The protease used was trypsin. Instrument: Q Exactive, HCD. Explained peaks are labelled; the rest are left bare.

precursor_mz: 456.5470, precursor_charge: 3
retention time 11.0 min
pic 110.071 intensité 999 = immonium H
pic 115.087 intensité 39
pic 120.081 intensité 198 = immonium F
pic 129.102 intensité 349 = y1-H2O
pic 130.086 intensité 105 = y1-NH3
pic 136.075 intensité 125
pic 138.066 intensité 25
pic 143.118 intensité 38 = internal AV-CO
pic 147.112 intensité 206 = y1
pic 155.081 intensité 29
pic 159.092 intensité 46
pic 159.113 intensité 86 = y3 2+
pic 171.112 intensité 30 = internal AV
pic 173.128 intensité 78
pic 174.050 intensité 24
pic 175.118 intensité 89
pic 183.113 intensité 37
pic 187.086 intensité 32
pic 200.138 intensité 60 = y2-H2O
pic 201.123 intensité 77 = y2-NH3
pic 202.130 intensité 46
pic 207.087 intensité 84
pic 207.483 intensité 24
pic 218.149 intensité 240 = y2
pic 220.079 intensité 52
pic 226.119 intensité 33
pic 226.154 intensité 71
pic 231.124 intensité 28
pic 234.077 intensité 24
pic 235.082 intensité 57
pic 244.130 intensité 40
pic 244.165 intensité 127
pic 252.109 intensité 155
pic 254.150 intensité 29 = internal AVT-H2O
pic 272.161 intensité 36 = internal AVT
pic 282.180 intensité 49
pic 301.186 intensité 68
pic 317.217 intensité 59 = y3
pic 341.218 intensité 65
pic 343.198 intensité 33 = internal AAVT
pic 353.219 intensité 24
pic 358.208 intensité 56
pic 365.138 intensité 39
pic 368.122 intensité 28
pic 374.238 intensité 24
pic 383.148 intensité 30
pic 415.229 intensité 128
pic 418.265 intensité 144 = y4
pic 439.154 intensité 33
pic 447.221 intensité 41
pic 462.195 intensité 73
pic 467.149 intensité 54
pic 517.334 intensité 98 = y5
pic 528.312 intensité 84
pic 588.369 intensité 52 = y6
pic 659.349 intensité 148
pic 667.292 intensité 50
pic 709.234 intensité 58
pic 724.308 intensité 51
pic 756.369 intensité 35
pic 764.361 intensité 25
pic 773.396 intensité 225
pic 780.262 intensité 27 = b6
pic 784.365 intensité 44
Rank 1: FKHENAAVTVAK with an iron(III) ion in place of three protons (+52.911 Da); the site is not settled (very likely, 90%)
Observed mass: 1366.619 Da